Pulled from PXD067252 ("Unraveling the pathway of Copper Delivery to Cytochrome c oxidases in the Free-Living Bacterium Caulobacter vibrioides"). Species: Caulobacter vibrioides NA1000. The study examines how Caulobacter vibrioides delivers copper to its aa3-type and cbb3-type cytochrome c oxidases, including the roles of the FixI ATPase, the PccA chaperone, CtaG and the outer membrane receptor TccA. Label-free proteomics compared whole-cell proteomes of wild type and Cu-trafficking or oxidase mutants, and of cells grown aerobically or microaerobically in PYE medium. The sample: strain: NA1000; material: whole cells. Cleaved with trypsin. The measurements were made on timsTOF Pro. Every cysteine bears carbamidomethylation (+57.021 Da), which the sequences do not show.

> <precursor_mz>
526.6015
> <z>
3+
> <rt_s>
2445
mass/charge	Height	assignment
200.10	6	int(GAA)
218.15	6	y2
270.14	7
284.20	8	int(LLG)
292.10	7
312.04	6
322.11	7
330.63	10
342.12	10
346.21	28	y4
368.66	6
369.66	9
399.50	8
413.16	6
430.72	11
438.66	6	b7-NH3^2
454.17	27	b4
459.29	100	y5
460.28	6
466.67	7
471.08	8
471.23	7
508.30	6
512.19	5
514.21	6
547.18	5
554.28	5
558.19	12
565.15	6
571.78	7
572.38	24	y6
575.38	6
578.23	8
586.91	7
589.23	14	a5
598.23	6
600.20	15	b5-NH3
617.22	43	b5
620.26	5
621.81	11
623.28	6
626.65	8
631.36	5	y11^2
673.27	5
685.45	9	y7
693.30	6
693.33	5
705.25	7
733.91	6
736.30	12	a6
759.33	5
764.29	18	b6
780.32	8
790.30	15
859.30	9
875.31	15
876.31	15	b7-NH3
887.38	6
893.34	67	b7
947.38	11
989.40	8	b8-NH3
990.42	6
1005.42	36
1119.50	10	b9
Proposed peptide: NSDHYFELLLGAAK (very strong)
Modifications: none | Theoretical neutral mass: 1576.7886 Da | Organism: Caulobacter vibrioides | Order not fixed by the main ion series: N1-D3, G11-A12, A13-K14